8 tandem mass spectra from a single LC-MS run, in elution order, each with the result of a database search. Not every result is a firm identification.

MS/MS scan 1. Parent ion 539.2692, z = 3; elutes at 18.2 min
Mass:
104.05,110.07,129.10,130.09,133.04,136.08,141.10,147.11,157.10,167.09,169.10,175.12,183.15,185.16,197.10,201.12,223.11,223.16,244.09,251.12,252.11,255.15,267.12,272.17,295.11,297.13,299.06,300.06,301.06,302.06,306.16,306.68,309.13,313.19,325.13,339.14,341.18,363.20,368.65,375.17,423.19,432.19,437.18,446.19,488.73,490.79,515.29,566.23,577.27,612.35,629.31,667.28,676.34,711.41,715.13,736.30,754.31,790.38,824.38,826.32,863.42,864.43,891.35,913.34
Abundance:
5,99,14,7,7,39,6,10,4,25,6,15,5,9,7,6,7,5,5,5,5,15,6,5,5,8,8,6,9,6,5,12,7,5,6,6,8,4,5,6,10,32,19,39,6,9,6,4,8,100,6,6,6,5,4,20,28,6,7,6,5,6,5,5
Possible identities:
* H[Carbamidomethyl]GGEQTSHIPSGVPR (toss-up, 50%)
* [Carbamidomethyl]-HGGEQTSHIPSGVPR (long shot, 20%)
What each peak is, taking the likeliest candidate: 110.07 imm. H, 129.10 GV-CO internal, 157.10 GV internal, 167.09 a1, 175.12 y1, 244.09 GGE internal, 252.11 b2, 255.15 y2-NH3, 272.17 y2, 306.68 y6^2+, 309.13 b3, 325.13 b6-H2O^2+, 341.18 PSGV internal, 368.65 b7-H2O^2+, 437.18 b8-H2O^2+, 446.19 b8^2+, 515.29 y5, 566.23 b5, 612.35 y6, 667.28 b6, 736.30 b7-H2O, 754.31 b7, 891.35 b8

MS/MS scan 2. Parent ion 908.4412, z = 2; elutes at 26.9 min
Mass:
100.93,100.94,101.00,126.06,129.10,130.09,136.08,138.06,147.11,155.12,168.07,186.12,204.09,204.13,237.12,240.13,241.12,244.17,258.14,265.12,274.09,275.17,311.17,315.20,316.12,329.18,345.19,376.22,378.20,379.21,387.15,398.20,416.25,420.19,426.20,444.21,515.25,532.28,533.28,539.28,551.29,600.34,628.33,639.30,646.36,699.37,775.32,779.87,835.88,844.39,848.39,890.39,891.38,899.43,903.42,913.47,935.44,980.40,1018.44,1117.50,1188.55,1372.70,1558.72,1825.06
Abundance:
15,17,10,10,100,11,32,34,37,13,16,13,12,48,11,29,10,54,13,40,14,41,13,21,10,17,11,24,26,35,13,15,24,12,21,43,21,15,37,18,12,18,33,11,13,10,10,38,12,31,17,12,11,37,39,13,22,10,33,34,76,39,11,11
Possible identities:
* KEADAIAVDGGEVYTAGK + a sodium ion in place of a proton (+21.982 Da) (site open) (very likely, 90%)
What each peak is: 129.10 y1-H2O, 130.09 y1-NH3, 136.08 imm. Y, 147.11 y1, 186.12 y2-H2O, 204.13 y2, 237.12 YT-CO internal, 240.13 b2-H2O, 241.12 b2-NH3, 258.14 b2, 265.12 YT internal, 275.17 y3, 311.17 b3-H2O, 316.12 EAD internal, 329.18 b3, 376.22 y4, 387.15 EADA internal, 426.20 b4-H2O, 444.21 b4, 515.25 b5, 539.28 y5, 600.34 a6, 628.33 b6, 639.30 b13^2+, 699.37 b7, 779.87 y16^2+, 835.88 y17-NH3^2+, 844.39 y17^2+, 899.43 parent-H2O^2+, 903.42 y9, 913.47 b9, 1018.44 y10, 1117.50 y11, 1188.55 y12, 1372.70 y14, 1558.72 y16

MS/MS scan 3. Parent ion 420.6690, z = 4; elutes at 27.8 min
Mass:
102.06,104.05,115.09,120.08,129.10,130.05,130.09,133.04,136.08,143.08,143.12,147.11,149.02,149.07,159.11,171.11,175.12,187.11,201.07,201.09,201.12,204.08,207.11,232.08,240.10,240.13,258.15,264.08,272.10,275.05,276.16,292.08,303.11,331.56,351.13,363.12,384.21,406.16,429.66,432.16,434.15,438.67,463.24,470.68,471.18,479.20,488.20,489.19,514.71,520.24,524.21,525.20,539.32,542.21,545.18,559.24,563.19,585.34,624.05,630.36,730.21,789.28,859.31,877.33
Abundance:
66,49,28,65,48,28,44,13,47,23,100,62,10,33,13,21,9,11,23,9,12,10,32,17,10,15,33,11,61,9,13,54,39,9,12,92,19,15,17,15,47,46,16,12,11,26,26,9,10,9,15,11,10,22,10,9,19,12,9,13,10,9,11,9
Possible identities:
* MC[Carbamidomethyl]AAEAAVSDDNFEK with a sodium ion in place of a proton (+21.982 Da) (unlocalised) (very likely, 90%)
What each peak is: 102.06 imm. E, 104.05 imm. M, 115.09 AA-CO internal, 120.08 imm. F, 129.10 y1-H2O, 130.09 y1-NH3, 133.04 imm. C(cam), 143.08 AA internal, 143.12 AV-CO internal, 147.11 y1, 159.11 VS-CO internal, 171.11 AV internal, 187.11 VS internal, 201.09 AE internal, 204.08 C[Carbamidomethyl]A-CO internal, 232.08 C[Carbamidomethyl]A internal, 258.15 y2-H2O, 264.08 a2, 276.16 y2, 292.08 b2, 303.11 C[Carbamidomethyl]AA internal, 363.12 b3, 406.16 a4, 432.16 C[Carbamidomethyl]AAE internal, 434.15 b4, 438.67 y7^2+, 479.20 y8-H2O^2+, 488.20 y8^2+, 514.71 y9-H2O^2+, 520.24 y4-NH3, 545.18 b5-H2O, 559.24 y10^2+, 563.19 b5, 859.31 y7-NH3

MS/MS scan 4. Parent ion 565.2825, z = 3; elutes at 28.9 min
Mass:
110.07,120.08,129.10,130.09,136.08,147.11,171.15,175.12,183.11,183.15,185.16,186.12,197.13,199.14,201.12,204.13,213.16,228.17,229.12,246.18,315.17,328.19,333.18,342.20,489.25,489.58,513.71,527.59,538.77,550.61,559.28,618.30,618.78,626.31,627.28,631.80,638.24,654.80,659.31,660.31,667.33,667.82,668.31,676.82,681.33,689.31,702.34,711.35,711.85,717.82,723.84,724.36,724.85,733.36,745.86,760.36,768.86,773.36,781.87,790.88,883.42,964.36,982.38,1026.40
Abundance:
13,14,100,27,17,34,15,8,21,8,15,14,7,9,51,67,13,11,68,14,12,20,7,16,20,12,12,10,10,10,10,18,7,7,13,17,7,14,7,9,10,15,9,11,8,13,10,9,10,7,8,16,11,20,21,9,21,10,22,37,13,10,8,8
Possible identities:
* IDLVVKPGTDEGVEGK with a calcium ion in place of two protons (+37.947 Da) (unlocalised) (very likely, 90%)
What each peak is: 129.10 y1-H2O, 130.09 y1-NH3, 147.11 y1, 171.15 VV-CO internal, 185.16 LV-CO internal, 186.12 y2-H2O, 199.14 VV internal, 201.12 a2, 204.13 y2, 213.16 LV internal, 228.17 VK internal, 229.12 b2, 315.17 y3-H2O, 328.19 DLV internal, 333.18 y3, 342.20 b3, 513.71 y10^2+, 527.59 y15^3+, 559.28 parent-H2O^3+, 627.28 y12^2+, 631.80 b12^2+, 638.24 y6-H2O, 667.82 y13-H2O^2+, 668.31 y13-NH3^2+, 676.82 y13^2+, 681.33 b13^2+, 724.36 y14-H2O^2+, 724.85 y14-NH3^2+, 733.36 y14^2+, 745.86 b14^2+, 781.87 y15-H2O^2+, 790.88 y15^2+, 1026.40 y10

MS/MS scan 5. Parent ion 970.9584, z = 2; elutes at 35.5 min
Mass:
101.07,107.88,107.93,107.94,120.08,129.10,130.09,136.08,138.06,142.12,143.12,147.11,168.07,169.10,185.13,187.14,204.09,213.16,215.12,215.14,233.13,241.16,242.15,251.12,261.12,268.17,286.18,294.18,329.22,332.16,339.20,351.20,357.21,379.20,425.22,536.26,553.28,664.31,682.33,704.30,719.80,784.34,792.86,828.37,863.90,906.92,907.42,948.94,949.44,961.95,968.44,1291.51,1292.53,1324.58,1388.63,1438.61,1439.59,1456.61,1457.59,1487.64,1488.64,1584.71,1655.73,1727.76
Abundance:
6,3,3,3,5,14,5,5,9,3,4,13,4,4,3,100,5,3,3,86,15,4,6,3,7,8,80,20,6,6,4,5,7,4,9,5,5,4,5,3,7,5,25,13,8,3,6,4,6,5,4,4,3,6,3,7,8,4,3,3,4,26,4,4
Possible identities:
* TLAAPYAEEYKEQMFK with a sodium ion in place of a proton (+21.982 Da); the site is not settled (very likely, 90%)
What each peak is: 101.07 imm. Q, 120.08 imm. F, 129.10 y1-H2O, 130.09 y1-NH3, 136.08 imm. Y, 147.11 y1, 169.10 AP internal, 185.13 LA internal, 187.14 a2, 215.14 b2, 233.13 PY-CO internal, 261.12 PY internal, 268.17 b3-H2O, 286.18 b3, 294.18 y2, 329.22 a4, 332.16 APY internal, 339.20 b4-H2O, 357.21 b4, 425.22 y3, 536.26 y4-NH3, 553.28 y4, 664.31 y5-H2O, 682.33 y5, 784.34 y12-NH3^2+, 792.86 y12^2+, 828.37 y13^2+, 863.90 y14^2+, 961.95 parent-H2O^2+, 968.44 b9, 1324.58 y10, 1388.63 b12, 1487.64 y11, 1488.64 y11 isotope, 1584.71 y12, 1655.73 y13

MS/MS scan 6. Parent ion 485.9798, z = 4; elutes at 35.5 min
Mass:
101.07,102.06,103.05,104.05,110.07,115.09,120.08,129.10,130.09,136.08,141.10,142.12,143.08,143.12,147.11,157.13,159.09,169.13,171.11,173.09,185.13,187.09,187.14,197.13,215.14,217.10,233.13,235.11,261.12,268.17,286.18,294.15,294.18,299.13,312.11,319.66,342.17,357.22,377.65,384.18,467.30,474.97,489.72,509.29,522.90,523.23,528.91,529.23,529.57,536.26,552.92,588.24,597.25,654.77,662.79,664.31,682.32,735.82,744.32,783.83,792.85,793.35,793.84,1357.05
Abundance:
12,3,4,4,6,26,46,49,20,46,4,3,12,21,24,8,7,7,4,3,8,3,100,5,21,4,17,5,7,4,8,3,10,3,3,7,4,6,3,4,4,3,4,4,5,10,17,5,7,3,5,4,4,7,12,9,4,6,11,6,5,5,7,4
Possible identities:
* TLAAPYAEEYKEQMFK, carrying a sodium ion in place of a proton (+21.982 Da) at an undetermined site (very likely, 90%)
What each peak is: 101.07 imm. Q, 102.06 imm. E, 104.05 imm. M, 115.09 AA-CO internal, 120.08 imm. F, 129.10 y1-H2O, 130.09 y1-NH3, 136.08 imm. Y, 143.08 AA internal, 147.11 y1, 157.13 LA-CO internal, 185.13 LA internal, 187.14 a2, 197.13 b2-H2O, 215.14 b2, 233.13 PY-CO internal, 235.11 YA internal, 261.12 PY internal, 268.17 b3-H2O, 286.18 b3, 294.18 y2, 357.22 b4, 528.91 y12^3+, 536.26 y4-NH3, 662.79 y10^2+, 664.31 y5-H2O, 682.32 y5, 735.82 y11-NH3^2+, 744.32 y11^2+, 792.85 y12^2+

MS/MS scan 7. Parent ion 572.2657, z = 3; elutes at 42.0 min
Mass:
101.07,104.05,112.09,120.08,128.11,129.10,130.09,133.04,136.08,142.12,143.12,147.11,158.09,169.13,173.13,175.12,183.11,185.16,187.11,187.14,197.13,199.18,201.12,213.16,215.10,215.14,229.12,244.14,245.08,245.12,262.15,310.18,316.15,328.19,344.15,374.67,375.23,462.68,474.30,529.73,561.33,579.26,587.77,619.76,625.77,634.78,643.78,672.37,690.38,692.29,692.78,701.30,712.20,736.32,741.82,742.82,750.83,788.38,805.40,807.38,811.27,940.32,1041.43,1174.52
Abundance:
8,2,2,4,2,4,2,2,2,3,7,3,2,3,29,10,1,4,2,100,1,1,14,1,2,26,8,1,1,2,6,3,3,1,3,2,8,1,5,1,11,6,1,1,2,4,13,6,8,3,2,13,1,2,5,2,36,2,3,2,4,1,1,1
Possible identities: no confident match

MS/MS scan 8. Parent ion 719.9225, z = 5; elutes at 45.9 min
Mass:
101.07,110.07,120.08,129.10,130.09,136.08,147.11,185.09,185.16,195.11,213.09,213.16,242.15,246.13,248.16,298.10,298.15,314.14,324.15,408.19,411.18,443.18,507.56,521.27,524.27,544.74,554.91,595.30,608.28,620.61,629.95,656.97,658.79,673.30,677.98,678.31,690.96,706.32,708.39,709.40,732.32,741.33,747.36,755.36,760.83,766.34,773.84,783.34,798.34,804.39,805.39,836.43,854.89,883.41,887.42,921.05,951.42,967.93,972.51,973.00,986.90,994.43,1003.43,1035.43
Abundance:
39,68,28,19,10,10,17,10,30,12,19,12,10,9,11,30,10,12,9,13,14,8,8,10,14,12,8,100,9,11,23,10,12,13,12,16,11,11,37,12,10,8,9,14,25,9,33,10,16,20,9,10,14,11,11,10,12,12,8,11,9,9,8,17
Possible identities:
* HC[Carbamidomethyl]ILAIQPDTEFTPPELDASSFHM[Oxidation]GPELC[Carbamidomethyl]TK with a calcium ion in place of two protons (+37.947 Da) (unlocalised) (very likely, 90%)
What each peak is: 101.07 imm. Q, 110.07 imm. H, 120.08 imm. F, 129.10 y1-H2O, 130.09 y1-NH3, 147.11 y1, 195.11 PP internal, 242.15 IQ internal, 248.16 y2, 298.10 b2, 298.15 b5^2+, 324.15 PPE internal, 408.19 y3, 411.18 b3, 521.27 y4, 524.27 b4, 544.74 y9^2+, 595.30 b5, 658.79 b11^2+, 677.98 y18^3+, 678.31 y18^3+ isotope, 708.39 b6, 732.32 b12^2+, 747.36 y6, 773.84 b13-H2O^2+, 798.34 y14^2+, 804.39 y7, 836.43 b7, 854.89 y15^2+, 951.42 y8, 967.93 y17^2+

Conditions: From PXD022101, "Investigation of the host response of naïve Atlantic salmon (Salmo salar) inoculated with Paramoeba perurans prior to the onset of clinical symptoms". The analysed material came from Salmo salar. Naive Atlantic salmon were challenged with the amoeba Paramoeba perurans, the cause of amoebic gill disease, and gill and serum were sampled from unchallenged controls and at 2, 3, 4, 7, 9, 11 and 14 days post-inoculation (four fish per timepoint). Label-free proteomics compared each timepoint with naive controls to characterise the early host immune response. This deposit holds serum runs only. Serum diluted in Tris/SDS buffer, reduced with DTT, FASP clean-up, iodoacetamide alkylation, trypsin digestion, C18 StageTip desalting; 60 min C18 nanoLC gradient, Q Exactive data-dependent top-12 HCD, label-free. Digestion of the proteins employed trypsin. Acquired on Q Exactive with HCD.